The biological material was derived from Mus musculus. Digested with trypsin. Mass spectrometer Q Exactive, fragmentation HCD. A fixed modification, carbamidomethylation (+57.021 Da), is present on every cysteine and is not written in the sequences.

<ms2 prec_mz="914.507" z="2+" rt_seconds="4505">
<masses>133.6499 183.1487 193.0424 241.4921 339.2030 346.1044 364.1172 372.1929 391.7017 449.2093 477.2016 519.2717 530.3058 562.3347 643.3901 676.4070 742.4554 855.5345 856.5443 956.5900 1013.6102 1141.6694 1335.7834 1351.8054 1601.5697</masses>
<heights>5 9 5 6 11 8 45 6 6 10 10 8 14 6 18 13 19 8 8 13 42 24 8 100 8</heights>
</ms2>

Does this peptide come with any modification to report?
Yes, the peptide has oxidation on M3.

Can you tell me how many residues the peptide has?
Residues: 16.

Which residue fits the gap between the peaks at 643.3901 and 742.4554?
A gap of 99.0653 fits valine (V), residue mass 99.0684.

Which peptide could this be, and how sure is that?
SEM(+15.99)LPLQGTLVIQNLR
Probability: 0.99

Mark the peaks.
530.3058: y4 | 643.3901: y5 | 742.4554: y6 | 855.5345: y7 | 956.5900: y8 | 1013.6102: y9 | 1141.6694: y10 | 1351.8054: y12 | 676.4070: y12²⁺ | 364.1172: b3 | 477.2016: b4 | 562.3347: y10-H2O²⁺ | 346.1044: b3-H2O | 449.2093: a4 | 339.2030: internal-PLQ | 856.5443: y7 13C